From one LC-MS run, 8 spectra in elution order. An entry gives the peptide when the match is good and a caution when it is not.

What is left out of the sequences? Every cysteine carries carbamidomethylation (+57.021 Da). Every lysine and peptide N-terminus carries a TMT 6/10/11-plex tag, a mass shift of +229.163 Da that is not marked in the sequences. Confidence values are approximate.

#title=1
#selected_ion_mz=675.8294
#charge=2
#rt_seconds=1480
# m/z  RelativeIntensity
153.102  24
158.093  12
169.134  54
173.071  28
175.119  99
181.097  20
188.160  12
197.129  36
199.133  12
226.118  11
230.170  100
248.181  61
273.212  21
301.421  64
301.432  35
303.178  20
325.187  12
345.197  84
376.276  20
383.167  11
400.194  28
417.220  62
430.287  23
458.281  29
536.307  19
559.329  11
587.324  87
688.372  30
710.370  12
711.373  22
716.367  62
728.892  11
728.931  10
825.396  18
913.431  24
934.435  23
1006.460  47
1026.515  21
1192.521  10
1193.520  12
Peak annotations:
- 175.119: y1 +R
- 303.178: y2 +Q
- 417.220: y3 +N
- 1006.460: y7
- 345.197: b1 +D
- 458.281: b2 +L
- 587.324: b3 +E
- 716.367: b4 +E
- 934.435: b5 +W[Dioxidation]
- 158.093: y1-NH3
- 400.194: y3-NH3
- 430.287: a2
- 559.329: a3
- 688.372: a4
- 230.170: whole tag
Peptide: DLEEW[Dioxidation]NQR
Match confidence: 0.90
Lower-ranked matches: n/a
Precursor mass error: +2.1 ppm; Precursor neutral mass: 1349.644 Da

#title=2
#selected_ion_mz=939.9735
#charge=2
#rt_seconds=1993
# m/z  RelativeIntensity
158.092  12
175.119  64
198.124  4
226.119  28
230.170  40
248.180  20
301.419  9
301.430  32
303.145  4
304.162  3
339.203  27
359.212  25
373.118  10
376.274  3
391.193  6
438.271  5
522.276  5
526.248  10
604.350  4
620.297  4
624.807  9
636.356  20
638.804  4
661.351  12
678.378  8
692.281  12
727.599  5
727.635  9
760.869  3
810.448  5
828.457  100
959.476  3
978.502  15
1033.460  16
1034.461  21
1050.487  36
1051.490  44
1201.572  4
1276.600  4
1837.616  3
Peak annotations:
- 175.119: y1 +R
- 304.162: y2 +E
- 391.193: y3 +S
- 828.457: y7
- 359.212: b1 +E
- 522.276: b2 +Y
- 678.378: b3 +R
- 1050.487: b6 +PCD
- 158.092: y1-NH3
- 810.448: y7-H2O
- 661.351: b3-NH3
- 1033.460: b6-NH3
- 198.124: internal PQ-CO
- 226.119: internal PQ
- 339.203: internal PQL
- 373.118: internal PCD
- 438.271: internal PQLV
- 230.170: whole tag
- 1034.461: b6-NH3 13C
- 1051.490: b6 13C
Peptide: EYRPCDPQLVSER isolated at M+1
Match confidence: 0.99
Lower-ranked matches: n/a
Precursor neutral mass: 1877.932 Da (M+1 peak)

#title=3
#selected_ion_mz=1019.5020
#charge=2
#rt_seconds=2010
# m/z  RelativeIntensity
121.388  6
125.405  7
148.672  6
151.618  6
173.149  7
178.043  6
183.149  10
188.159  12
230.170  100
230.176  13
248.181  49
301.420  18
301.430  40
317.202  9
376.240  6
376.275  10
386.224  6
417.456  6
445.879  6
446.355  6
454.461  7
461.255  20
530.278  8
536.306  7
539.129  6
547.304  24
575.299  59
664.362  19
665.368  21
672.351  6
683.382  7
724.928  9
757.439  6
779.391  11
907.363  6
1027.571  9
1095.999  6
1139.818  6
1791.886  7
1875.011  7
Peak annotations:
- 376.275: y1 +K
- 536.306: y2 +C
- 664.362: y3 +Q
- 779.391: y4 +D
- 317.202: b1 +S
- 461.255: b3 +SG
- 575.299: b4 +N
- 672.351: b5 +P
- 386.224: b2-H2O
- 376.240: a2
- 547.304: a4
- 230.170: whole tag
- 665.368: y3 13C
Peptide: SSGNPLEESQDQCK isolated at M+1
Match confidence: 0.98
Lower-ranked matches: n/a
Precursor neutral mass: 2036.989 Da (M+1 peak)

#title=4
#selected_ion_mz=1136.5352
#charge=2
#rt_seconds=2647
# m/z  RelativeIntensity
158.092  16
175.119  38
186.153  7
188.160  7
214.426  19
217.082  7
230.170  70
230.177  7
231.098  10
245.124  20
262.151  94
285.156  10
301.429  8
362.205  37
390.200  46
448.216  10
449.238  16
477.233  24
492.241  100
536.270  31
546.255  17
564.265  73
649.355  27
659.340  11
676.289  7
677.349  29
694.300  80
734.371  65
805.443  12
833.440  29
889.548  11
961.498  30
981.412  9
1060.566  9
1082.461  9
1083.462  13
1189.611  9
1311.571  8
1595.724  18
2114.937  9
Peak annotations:
- 175.119: y1 +R
- 262.151: y2 +S
- 492.241: y4 +TE
- 694.300: y6 +SD
- 981.412: y9 +ATD
- 1082.461: y10 +T
- 390.200: b1 +C
- 477.233: b2 +S
- 564.265: b3 +S
- 677.349: b4 +I
- 734.371: b5 +G
- 833.440: b6 +V
- 961.498: b7 +Q
- 1060.566: b8 +V
- 1189.611: b9 +E
- 158.092: y1-NH3
- 245.124: y2-NH3
- 676.289: y6-H2O
- 546.255: b3-H2O
- 659.340: b4-H2O
- 362.205: a1
- 449.238: a2
- 536.270: a3
- 649.355: a4
- 805.443: a6
- 217.082: internal TD
- 231.098: internal ET
- 285.156: internal GVQ
- 230.170: whole tag
- 1083.462: y10 13C
Peptide: CSSIGVQVETATDSDTESR isolated at M+1
Match confidence: 0.99
Lower-ranked matches: n/a
Precursor neutral mass: 2271.056 Da (M+1 peak)

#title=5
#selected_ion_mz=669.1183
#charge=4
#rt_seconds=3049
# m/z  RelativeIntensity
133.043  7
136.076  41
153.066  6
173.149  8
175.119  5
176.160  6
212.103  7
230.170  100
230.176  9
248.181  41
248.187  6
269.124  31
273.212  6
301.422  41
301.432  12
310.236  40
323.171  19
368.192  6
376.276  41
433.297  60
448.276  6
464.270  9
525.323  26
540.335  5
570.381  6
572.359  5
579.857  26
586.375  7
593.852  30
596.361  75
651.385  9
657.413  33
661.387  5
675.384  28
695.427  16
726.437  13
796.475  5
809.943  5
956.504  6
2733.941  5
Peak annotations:
- 376.276: y1 +K
- 433.297: y2 +G
- 596.361: y3 +Y
- 695.427: y4 +V
- 796.475: y5 +T
- 956.504: y6 +C
- 464.270: b2 +AY
- 525.323: b5²⁺ +VKE
- 593.852: b6²⁺ +H
- 675.384: b7²⁺ +Y
- 273.212: a1
- 212.103: internal PN
- 269.124: internal PNG
- 368.192: internal PNGV
- 586.375: internal VKE
- 133.043: imm(C(cam))
- 136.076: imm(Y)
- 230.170: whole tag
Peptide: AYVKEHYPNGVCTVYGK isolated at M+1
Match confidence: 0.55
Lower-ranked matches: AYVKEHYPN[Deamidated]GVCTVYGK (prob. 0.45)
A deamidated peptide is hard to tell from a heavier isotope of the unmodified one.
Precursor neutral mass: 2672.444 Da (M+1 peak)

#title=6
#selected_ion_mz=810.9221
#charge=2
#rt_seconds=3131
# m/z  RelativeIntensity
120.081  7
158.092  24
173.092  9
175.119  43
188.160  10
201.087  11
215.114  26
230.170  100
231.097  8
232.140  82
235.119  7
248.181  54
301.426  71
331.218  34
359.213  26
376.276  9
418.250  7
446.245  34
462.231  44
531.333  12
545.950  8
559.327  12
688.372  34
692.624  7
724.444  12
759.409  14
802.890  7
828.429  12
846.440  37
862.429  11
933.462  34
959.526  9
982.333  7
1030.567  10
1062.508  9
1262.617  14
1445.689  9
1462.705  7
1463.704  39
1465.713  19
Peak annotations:
- 175.119: y1 +R
- 232.140: y2 +G
- 462.231: y4 +TE
- 862.429: y8
- 933.462: y9 +A
- 1062.508: y10 +E
- 1262.617: y12 +SL
- 359.213: b1 +Q[Deamidated]
- 446.245: b2 +S
- 559.327: b3 +L
- 688.372: b4 +E
- 759.409: b5 +A
- 846.440: b6 +S
- 959.526: b7 +L
- 1030.567: b8 +A
- 158.092: y1-NH3
- 215.114: y2-NH3
- 828.429: b6-H2O
- 331.218: a1
- 418.250: a2
- 531.333: a3
- 173.092: internal EA-CO
- 201.087: internal EA
- 231.097: internal ET
- 230.170: whole tag
Peptide: Q[Deamidated]SLEASLAETEGR
Match confidence: 0.99
Lower-ranked matches: n/a
Precursor mass error: +5.6 ppm; Precursor neutral mass: 1619.830 Da

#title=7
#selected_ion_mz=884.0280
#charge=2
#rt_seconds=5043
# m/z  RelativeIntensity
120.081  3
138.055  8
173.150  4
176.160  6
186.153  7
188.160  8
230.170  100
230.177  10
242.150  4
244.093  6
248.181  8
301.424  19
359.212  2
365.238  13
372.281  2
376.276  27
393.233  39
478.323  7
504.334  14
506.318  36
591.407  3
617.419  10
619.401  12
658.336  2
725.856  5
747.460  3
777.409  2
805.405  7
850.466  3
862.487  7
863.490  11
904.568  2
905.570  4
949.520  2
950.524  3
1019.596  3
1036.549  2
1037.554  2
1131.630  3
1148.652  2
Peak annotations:
- 376.276: y1 +K
- 504.334: y2 +Q
- 617.419: y3 +L
- 904.568: y6 +SSI
- 1019.596: y7 +D
- 393.233: b1 +Y
- 506.318: b2 +L
- 619.401: b3 +I
- 747.460: b4 +Q
- 862.487: b5 +D
- 949.520: b6 +S
- 1036.549: b7 +S
- 1131.630: b8-H2O
- 365.238: a1
- 478.323: a2
- 591.407: a3
- 242.150: internal IQ
- 244.093: internal QD
- 230.170: whole tag
- 863.490: b5 13C
- 905.570: y6 13C
- 950.524: b6 13C
- 1037.554: b7 13C
Peptide: YLIQDSSILQK isolated at M+1
Match confidence: 0.99
Lower-ranked matches: n/a
Precursor neutral mass: 1766.041 Da (M+1 peak)

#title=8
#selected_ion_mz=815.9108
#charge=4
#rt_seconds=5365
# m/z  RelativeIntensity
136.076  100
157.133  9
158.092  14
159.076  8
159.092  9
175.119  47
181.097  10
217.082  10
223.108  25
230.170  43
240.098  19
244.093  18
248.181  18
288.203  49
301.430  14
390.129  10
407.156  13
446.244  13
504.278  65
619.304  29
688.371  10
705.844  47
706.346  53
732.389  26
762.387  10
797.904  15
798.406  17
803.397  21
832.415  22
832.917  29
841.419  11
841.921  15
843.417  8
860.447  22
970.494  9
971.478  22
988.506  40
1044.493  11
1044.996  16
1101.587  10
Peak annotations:
- 175.119: y1 +R
- 288.203: y2 +L
- 504.278: y4 +SE
- 619.304: y5 +D
- 732.389: y6 +L
- 860.447: y7 +Q
- 988.506: y8 +Q
- 1101.587: y9 +I
- 446.244: b2 +SE
- 688.371: b4 +LE
- 803.397: b5 +D
- 705.844: b10²⁺
- 762.387: b11²⁺ +I
- 797.904: b12²⁺ +A
- 841.419: b13²⁺ +S
- 1044.493: b16²⁺ +YQD
- 843.417: b20³⁺
- 158.092: y1-NH3
- 970.494: y8-H2O
- 971.478: y8-NH3
- 832.415: b13-H2O²⁺
- 159.076: internal AS
- 217.082: internal SE
- 244.093: internal QD
- 407.156: internal YQD
- 136.076: imm(Y)
- 230.170: whole tag
- 706.346: b10²⁺ 13C
- 798.406: b12²⁺ 13C
- 832.917: b13-H2O²⁺ 13C
- 841.921: b13²⁺ 13C
- 1044.996: b16²⁺ 13C
Peptide: SELEDRHQADIASYQDAIQQLDSELR isolated at M+1
Match confidence: 0.98
Lower-ranked matches: n/a
Precursor neutral mass: 3259.614 Da (M+1 peak)

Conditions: Origin (species): Mus musculus. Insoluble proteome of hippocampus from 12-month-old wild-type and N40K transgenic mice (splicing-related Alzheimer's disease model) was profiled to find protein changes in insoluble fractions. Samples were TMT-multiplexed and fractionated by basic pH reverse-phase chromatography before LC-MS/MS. Proteolysis was carried out with trypsin. Acquisition details: instrument Q Exactive HF, fragmentation HCD.